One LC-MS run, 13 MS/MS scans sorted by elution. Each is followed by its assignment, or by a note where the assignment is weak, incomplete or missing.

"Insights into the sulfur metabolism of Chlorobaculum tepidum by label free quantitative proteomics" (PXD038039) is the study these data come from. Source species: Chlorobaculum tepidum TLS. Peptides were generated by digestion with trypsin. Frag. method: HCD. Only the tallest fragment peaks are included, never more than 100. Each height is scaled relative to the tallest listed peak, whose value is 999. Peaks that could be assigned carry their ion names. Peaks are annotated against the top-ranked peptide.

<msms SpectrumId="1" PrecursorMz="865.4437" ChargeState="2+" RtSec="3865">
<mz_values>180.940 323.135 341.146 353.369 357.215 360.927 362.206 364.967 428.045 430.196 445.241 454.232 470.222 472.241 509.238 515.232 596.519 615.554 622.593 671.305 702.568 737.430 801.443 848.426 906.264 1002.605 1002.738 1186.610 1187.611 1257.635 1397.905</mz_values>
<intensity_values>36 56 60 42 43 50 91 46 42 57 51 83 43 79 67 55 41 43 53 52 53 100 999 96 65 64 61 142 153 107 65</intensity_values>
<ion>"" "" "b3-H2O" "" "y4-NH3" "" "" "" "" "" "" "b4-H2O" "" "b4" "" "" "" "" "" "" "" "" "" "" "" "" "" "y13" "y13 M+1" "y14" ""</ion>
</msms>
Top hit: DDKIAPAAETAASNGAVK at M+1, tentative, 60%
Measured neutral mass: 1728.873 Da (M+1 peak)

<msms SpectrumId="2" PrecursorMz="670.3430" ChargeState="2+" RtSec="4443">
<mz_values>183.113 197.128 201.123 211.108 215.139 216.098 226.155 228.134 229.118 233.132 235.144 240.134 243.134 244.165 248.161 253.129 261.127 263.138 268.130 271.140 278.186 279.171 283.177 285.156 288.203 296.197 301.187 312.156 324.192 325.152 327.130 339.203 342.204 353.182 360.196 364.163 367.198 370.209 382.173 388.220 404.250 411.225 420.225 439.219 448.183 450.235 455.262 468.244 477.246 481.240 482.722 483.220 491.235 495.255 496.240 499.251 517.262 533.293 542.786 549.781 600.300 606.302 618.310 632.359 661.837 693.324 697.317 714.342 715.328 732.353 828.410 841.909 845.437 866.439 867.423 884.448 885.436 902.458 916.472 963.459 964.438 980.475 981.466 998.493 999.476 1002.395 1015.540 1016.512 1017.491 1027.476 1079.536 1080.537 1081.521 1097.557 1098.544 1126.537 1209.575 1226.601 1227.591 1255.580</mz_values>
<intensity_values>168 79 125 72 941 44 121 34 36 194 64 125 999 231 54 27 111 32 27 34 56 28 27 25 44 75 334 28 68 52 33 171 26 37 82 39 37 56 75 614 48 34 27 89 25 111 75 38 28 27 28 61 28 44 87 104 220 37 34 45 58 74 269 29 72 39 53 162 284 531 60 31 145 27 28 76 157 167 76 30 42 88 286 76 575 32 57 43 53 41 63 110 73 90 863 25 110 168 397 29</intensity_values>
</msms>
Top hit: no peptide assigned
Measured neutral mass: 1338.671 Da

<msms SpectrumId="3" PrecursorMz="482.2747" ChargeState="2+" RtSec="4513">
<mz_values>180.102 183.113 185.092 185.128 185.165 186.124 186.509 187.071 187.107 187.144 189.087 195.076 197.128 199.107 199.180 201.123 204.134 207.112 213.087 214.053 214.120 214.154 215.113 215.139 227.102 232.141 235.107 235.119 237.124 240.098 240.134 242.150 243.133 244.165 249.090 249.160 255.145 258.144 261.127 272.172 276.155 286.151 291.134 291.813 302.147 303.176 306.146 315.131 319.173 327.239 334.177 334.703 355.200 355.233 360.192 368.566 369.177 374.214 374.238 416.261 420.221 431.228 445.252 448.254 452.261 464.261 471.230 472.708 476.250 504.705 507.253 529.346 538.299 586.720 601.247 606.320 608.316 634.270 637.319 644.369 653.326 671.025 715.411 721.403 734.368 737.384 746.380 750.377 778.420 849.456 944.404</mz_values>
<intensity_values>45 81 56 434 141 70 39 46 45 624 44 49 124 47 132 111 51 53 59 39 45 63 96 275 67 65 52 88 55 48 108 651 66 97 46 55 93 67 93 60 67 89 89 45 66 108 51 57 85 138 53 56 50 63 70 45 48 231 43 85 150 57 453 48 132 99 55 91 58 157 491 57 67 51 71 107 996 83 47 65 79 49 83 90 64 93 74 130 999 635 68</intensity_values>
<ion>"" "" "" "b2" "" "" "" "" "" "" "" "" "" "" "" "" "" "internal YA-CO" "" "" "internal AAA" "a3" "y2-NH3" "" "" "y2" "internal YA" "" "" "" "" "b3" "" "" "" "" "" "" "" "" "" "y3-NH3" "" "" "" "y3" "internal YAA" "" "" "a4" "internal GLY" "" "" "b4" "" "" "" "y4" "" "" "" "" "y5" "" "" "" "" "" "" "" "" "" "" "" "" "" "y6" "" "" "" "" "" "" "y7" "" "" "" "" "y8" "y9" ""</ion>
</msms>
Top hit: IAGLYAAAGR at M+1, firm, 99%
Modified residues: none
Monoisotopic mass: 961.5345 Da
Source protein: Protein-L-isoaspartate O-methyltransferase (pcm, Q8KFW8)
Position in protein: 106-115
Species: Chlorobaculum tepidum
Measured neutral mass: 962.535 Da (M+1 peak)
Order not fixed by the main ion series: G9-R10

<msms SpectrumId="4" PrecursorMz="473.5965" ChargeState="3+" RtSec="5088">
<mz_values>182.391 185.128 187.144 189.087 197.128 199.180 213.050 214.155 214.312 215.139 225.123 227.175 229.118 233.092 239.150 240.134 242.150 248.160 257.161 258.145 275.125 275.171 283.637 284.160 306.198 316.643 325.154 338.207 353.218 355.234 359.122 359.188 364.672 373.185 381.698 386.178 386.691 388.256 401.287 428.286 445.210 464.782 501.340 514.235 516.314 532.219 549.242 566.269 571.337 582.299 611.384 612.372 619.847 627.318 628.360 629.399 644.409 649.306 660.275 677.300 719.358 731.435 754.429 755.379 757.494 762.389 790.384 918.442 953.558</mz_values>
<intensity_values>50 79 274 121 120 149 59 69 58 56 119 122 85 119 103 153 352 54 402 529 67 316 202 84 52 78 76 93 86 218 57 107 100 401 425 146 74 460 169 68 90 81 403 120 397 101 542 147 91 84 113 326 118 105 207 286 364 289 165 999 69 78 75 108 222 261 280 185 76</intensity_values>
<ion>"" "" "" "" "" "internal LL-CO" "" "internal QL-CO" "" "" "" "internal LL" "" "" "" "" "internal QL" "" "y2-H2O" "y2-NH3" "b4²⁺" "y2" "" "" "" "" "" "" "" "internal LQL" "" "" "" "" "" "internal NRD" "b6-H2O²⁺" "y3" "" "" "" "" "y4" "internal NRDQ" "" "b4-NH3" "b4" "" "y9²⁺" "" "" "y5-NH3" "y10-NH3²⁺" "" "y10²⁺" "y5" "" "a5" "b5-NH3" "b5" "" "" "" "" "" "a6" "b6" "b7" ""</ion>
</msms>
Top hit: YNRDQLQLLQK, firm, 99%
Modified residues: none
Monoisotopic mass: 1417.7678 Da
Source protein: Pentapeptide repeat family protein (CT2067, Q8KAT8)
Position in protein: 26-36
Species: Chlorobaculum tepidum
Measured neutral mass: 1417.768 Da
Peptide ends: one end was not made by the enzyme
Order not fixed by the main ion series: R3-D4, Q10-K11

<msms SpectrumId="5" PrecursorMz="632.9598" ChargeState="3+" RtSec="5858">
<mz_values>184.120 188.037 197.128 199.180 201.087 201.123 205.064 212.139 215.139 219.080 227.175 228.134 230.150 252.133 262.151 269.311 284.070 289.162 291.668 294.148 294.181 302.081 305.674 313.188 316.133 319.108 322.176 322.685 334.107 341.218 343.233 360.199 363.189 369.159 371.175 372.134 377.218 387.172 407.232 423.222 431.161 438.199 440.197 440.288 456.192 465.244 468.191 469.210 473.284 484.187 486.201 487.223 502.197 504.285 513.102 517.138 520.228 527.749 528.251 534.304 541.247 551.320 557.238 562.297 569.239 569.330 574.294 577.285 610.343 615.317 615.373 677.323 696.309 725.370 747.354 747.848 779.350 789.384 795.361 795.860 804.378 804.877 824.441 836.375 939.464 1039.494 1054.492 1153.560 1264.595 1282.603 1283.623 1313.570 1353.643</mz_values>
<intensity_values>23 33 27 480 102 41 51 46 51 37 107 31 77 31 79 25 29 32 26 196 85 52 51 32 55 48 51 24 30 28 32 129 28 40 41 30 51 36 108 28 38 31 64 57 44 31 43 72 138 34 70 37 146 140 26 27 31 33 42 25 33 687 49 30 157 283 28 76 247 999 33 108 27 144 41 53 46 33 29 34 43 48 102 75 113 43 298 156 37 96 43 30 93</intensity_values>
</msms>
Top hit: no reliable match
Measured neutral mass: 1895.858 Da

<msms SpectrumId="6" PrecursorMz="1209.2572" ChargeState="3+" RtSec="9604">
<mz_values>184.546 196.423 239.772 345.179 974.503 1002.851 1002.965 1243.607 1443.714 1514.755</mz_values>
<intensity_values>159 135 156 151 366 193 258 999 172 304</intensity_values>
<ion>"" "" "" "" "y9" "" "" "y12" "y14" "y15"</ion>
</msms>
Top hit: VM[+15.9949]KDSTDVAEYLLTEHYVATVPGDAFGAPENLR at M+1, tentative, 60%
Measured neutral mass: 3624.750 Da (M+1 peak)

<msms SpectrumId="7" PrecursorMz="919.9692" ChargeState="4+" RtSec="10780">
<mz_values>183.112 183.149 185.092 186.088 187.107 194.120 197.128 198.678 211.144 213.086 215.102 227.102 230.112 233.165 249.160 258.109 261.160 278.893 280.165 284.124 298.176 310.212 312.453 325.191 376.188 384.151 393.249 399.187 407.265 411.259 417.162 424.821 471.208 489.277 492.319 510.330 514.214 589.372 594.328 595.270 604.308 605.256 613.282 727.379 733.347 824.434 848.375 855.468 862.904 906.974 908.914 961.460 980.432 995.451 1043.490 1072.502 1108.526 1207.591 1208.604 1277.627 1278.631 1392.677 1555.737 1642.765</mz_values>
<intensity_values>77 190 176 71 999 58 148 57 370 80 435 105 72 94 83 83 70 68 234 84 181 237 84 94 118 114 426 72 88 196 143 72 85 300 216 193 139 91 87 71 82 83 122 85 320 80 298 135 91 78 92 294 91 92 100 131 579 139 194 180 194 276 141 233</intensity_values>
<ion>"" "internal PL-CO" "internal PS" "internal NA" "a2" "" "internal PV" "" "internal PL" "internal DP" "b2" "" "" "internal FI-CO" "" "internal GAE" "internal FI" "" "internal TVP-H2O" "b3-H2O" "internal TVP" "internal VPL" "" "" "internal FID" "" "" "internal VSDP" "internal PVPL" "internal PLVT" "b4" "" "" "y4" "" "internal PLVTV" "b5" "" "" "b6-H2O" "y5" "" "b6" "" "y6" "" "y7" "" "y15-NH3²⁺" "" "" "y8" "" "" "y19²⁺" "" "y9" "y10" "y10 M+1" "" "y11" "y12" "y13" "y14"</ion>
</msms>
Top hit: DVSDPVPLVTVPSLLGSGAEVSYNAVFIDEDEGRK at M+2, good, 90%
Modified residues: none
Monoisotopic mass: 3673.8363 Da
Source protein: Alcohol dehydrogenase, iron-containing (CT1152, Q8KDA2)
Position in protein: 124-158
Species: Chlorobaculum tepidum
Measured neutral mass: 3675.848 Da (M+2 peak)
Order not fixed by the main ion series: D1-V2, S3-D4, P7-G16, S17-V21, E32-K35

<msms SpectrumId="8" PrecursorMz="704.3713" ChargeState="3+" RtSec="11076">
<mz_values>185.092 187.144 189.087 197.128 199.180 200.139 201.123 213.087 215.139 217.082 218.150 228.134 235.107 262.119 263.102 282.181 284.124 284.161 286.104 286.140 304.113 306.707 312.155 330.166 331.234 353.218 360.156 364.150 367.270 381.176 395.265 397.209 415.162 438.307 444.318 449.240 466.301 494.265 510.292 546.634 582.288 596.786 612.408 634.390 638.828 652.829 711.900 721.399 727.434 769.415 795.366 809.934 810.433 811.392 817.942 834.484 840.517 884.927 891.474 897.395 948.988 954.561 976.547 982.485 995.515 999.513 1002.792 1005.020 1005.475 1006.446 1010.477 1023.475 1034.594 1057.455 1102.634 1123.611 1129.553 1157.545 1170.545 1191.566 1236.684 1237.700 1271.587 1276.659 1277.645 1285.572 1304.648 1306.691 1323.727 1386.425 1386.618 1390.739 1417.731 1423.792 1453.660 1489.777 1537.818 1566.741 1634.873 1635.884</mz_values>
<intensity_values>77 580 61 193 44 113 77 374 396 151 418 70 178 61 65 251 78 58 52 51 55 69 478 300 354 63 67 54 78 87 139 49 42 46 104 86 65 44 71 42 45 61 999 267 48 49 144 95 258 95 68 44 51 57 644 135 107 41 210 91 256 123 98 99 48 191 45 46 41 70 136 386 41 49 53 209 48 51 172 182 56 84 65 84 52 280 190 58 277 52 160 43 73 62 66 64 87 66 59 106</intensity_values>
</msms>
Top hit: no reliable match
Measured neutral mass: 2110.092 Da

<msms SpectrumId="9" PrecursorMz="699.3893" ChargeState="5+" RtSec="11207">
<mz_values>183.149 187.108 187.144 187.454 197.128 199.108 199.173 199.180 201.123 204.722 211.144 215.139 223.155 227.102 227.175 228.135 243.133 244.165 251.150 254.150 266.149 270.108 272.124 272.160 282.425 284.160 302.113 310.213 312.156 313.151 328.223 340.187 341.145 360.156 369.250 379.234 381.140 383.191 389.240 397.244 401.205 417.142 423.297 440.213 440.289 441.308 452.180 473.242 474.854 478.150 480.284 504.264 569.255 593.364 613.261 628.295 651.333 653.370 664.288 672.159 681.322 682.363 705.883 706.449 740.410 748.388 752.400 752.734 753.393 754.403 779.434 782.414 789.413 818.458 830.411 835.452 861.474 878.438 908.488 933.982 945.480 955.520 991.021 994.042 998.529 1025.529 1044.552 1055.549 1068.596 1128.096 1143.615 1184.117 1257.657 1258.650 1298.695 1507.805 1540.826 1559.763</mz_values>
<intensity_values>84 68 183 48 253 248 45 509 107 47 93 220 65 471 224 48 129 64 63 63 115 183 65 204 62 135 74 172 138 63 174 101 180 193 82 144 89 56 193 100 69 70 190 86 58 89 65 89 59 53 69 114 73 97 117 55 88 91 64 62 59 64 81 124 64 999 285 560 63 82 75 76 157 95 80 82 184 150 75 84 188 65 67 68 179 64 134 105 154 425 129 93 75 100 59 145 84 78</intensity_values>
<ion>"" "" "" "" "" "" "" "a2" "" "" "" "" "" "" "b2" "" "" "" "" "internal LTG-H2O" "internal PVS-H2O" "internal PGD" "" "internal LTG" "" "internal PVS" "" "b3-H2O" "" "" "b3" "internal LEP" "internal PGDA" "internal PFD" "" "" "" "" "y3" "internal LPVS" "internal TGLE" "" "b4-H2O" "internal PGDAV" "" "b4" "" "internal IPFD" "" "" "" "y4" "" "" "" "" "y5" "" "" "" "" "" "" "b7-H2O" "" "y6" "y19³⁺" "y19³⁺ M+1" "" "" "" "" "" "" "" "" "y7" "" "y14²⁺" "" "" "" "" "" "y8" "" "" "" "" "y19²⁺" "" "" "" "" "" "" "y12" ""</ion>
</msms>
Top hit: IITLPVSLTGLEPGDAVFKDKWLHIPFDLEK at M+1, good, 90%
Modified residues: none
Monoisotopic mass: 3490.9116 Da
Source protein: Putative arsenical pump-driving ATPase (CT1945, Q46366)
Position in protein: 362-392
Species: Chlorobaculum tepidum
Measured neutral mass: 3491.910 Da (M+1 peak)
Order not fixed by the main ion series: P5-E12, P13-V17, F18-K19, D20-L23, L29-K31

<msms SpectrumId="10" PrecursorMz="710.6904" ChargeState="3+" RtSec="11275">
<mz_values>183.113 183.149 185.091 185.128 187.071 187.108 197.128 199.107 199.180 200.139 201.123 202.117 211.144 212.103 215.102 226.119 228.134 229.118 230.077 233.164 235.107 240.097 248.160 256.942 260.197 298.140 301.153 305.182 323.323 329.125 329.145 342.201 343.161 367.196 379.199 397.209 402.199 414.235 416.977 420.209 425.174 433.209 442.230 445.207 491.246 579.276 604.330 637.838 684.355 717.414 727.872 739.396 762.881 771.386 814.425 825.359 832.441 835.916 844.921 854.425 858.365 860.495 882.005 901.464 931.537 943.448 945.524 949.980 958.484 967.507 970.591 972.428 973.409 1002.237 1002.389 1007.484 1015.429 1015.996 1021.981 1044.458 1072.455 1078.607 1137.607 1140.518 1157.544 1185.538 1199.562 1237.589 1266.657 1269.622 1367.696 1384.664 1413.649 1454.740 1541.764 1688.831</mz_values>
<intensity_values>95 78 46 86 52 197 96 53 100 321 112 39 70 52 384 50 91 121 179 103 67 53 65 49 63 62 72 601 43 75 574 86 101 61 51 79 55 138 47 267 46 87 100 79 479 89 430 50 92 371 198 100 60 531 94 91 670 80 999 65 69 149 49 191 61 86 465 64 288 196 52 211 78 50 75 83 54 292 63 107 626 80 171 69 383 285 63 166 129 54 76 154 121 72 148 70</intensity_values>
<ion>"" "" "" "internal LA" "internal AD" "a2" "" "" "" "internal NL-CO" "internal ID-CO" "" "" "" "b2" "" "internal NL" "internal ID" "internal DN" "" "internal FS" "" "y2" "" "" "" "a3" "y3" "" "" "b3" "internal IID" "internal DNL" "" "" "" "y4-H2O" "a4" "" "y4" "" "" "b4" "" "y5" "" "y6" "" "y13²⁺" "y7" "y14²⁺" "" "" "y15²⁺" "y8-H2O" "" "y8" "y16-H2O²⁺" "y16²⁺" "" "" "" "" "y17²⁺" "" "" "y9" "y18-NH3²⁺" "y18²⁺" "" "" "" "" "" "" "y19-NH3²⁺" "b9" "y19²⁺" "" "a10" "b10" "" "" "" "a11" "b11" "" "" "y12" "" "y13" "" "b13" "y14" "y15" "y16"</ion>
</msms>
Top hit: VDNLFSSTEGIIDLLADGTK + a sodium ion in place of a proton (+21.982 Da) (site open), good, 90%
Source protein: arsenite-transporting ATPase (CT0980, Q8KDR5)
Position in protein: 191-210
Species: Chlorobaculum tepidum
Measured neutral mass: 2129.049 Da

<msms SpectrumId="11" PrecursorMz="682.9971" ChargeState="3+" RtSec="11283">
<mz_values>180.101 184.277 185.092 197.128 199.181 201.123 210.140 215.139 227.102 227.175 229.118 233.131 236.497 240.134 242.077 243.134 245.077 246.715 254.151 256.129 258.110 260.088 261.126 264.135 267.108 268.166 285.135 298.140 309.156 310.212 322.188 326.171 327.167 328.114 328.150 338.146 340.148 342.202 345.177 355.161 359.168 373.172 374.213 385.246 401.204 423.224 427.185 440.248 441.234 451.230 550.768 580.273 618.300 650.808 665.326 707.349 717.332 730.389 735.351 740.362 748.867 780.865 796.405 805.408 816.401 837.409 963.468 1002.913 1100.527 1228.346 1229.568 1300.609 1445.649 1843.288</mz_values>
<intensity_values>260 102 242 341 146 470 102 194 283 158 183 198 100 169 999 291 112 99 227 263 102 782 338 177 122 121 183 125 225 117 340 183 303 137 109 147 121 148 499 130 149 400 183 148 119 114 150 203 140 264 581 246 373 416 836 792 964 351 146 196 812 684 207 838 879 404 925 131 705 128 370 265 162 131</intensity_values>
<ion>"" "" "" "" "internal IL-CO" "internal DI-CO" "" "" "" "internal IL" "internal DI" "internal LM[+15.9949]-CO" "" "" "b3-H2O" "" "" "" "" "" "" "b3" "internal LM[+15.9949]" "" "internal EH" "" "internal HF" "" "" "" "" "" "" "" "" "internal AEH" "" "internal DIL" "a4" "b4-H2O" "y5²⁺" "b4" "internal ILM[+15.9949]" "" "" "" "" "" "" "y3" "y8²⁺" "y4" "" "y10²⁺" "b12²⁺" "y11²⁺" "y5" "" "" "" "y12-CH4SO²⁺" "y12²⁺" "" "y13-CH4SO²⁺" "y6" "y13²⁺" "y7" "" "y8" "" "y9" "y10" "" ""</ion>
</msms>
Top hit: GSDILM[+15.9949]LAEHFVHEFER at M+1, firm, 99%
Modified residues: oxidation on M6
Monoisotopic mass: 2044.9677 Da
Source protein: Sigma-54-dependent transcriptional regulator (CT1497, Q8KCC5)
Position in protein: 182-198
Species: Chlorobaculum tepidum
Measured neutral mass: 2045.969 Da (M+1 peak)
Order not fixed by the main ion series: G1-D3, F15-R17

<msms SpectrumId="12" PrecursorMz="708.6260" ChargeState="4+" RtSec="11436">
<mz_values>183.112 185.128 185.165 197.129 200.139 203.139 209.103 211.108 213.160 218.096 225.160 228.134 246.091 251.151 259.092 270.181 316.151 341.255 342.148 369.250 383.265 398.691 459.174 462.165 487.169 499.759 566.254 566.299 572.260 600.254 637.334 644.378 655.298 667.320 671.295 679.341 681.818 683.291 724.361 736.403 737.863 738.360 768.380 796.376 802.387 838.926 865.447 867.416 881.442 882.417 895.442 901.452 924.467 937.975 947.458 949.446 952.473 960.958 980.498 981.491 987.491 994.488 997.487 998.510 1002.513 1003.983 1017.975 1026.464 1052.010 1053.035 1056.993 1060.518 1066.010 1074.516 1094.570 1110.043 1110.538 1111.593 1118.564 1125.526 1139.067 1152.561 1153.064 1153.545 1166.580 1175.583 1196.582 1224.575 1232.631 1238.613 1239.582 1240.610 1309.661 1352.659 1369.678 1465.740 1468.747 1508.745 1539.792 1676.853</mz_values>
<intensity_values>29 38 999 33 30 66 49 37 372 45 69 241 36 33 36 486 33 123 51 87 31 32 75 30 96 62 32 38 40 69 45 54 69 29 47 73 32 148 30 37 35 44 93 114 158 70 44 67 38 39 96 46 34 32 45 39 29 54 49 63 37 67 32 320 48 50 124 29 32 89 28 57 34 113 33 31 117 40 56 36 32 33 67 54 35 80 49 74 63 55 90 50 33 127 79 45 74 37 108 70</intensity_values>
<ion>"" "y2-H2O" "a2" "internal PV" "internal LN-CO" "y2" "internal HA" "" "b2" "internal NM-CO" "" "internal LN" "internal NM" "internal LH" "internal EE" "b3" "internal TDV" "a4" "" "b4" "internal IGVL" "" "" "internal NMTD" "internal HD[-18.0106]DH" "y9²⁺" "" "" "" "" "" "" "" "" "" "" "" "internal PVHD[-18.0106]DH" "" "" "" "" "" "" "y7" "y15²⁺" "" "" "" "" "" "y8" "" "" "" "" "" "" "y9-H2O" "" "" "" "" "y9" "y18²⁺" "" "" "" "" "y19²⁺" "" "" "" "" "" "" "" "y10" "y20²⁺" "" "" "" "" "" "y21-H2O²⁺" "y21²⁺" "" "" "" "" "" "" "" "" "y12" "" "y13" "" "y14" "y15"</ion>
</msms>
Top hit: VIGVLNMTDVLHAVEELPVHD[-18.0106]DHIAL, tentative, 45%; VIGVLNMTDVLHAVEELPVHDD[-18.0106]HIAL, tentative, 45%
Source protein: CBS domain protein (CT2044, Q8KAV7)
Position in protein: 123-148
Species: Chlorobaculum tepidum
Measured neutral mass: 2830.475 Da

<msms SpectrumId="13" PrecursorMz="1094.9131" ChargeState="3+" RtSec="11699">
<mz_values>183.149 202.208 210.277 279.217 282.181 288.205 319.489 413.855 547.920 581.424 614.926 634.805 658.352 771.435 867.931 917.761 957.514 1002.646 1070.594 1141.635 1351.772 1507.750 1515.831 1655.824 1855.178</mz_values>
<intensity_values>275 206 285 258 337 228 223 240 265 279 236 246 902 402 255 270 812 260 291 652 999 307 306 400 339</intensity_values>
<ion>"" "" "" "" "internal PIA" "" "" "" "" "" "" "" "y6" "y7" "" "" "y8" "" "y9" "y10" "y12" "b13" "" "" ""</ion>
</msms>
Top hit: GFEVEVVSDREFLFIYPIAIWIPVGTER at M+1, good, 90%
Modified residues: none
Monoisotopic mass: 3280.7172 Da
Source protein: Sulfide-quinone reductase (CT1087, Q8KDG3)
Position in protein: 24-51
Species: Chlorobaculum tepidum
Measured neutral mass: 3281.717 Da (M+1 peak)
Order not fixed by the main ion series: G1-L13, F14-Y16, P17-I18, P23-R28